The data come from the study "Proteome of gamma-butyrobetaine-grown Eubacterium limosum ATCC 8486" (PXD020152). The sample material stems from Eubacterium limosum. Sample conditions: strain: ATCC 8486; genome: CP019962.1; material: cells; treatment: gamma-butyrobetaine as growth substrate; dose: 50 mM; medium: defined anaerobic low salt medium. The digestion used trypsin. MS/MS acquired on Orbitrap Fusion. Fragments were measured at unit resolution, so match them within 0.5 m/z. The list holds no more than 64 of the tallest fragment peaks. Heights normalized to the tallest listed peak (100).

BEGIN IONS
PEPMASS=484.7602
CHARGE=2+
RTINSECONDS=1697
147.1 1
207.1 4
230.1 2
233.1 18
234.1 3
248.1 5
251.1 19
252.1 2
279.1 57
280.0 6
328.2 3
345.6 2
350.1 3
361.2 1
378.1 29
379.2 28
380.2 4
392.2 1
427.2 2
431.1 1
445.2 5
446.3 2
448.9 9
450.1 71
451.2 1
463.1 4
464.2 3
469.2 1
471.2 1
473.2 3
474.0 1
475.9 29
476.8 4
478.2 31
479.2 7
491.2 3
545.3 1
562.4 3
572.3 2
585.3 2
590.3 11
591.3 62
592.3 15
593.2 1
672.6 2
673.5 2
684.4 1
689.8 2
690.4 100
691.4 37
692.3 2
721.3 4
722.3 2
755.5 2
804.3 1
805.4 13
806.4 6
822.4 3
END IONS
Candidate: YDVLVMTK - 0.99
Elemental formula: C44H73N9O13S
Mass error: +1.0 ppm
Share of listed intensity explained: 75%
From protein: Large ribosomal subunit protein uL4 (rplD, A0AAC9W202)
Position in protein: 188-195
Protein's organism: Eubacterium limosum
Residues the ladder does not order: none
Identified fragments: {"147.1": "y1", "248.1": "y2", "251.1": "a2", "279.1": "b2", "350.1": "a3", "378.1": "b3", "379.2": "y3", "380.2": "y3 13C", "463.1": "a4", "473.2": "b4-H2O", "474.0": "b4-H2O 13C", "475.9": "p-H2O++", "478.2": "y4", "479.2": "y4 13C", "491.2": "b4", "590.3": "b5", "591.3": "y5", "592.3": "y5 13C", "690.4": "y6", "691.4": "y6 13C", "721.3": "b6", "722.3": "b6 13C", "805.4": "y7", "806.4": "y7 13C", "822.4": "b7"}